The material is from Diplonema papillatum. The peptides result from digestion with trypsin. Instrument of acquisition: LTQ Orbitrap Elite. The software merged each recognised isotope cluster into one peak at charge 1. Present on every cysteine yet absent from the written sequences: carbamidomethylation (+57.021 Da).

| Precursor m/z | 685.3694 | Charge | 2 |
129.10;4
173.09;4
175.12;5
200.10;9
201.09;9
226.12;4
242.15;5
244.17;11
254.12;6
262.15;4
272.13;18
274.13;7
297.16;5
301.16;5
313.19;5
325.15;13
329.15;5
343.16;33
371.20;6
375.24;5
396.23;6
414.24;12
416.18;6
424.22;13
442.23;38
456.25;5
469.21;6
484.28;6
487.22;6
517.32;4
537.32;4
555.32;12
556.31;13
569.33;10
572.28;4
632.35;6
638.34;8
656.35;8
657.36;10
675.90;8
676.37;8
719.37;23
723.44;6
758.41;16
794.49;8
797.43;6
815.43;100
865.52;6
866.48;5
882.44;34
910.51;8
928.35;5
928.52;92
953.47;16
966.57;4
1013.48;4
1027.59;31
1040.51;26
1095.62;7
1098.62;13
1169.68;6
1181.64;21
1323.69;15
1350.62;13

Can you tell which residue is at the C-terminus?
K, that is, lysine.

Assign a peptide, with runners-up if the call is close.
EAAAVLGTTPSGAPK
Conf.: 99%

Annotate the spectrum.
129.10 [y1-H2O], 173.09 [a2], 201.09 [b2], 226.12 [int(GAP)], 242.15 [int(AAV)], 244.17 [y2], 254.12 [b3-H2O], 272.13 [b3], 313.19 [int(AAAV)], 325.15 [b4-H2O], 343.16 [b4], 371.20 [y8-NH3++], 414.24 [a5], 424.22 [b5-H2O], 442.23 [b5], 456.25 [y10-NH3++], 555.32 [b6], 556.31 [y6], 657.36 [y7], 676.37 [precursor-H2O++], 758.41 [y8], 815.43 [y9], 910.51 [y10-H2O], 928.52 [y10], 1027.59 [y11], 1098.62 [y12]

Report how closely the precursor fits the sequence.
The calculated m/z equals 685.3697; accordingly, the error equals -0.5 ppm.